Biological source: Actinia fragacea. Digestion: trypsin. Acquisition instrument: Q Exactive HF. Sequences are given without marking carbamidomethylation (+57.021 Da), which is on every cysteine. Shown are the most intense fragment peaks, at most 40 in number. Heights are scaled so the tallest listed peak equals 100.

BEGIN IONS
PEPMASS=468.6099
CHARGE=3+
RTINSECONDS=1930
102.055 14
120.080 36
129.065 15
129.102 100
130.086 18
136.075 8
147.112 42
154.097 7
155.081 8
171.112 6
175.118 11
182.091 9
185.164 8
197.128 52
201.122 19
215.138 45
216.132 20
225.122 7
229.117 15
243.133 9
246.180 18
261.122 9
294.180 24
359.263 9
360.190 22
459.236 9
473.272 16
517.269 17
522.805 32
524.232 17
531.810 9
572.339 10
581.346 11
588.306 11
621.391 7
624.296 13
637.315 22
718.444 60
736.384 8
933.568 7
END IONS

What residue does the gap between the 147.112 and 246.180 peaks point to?
Delta = 99.068; match: valine (V) (residue mass 99.068).

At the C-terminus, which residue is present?
Lysine [K].

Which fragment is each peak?
102.055 -> a1; 129.102 -> y1-H2O; 130.086 -> y1-NH3; 136.075 -> Imm-Y; 147.112 -> y1; 215.138 -> a2; 225.122 -> b2-H2O; 243.133 -> b2; 246.180 -> y2; 359.263 -> y3; 360.190 -> int(PYV); 473.272 -> int(PYVI); 522.805 -> y9-H2O^2; 531.810 -> y9^2; 572.339 -> y10-H2O^2; 581.346 -> y10^2; 621.391 -> y5; 718.444 -> y6; 933.568 -> y8

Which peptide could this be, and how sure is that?
EIVESKPYVIVK, 99%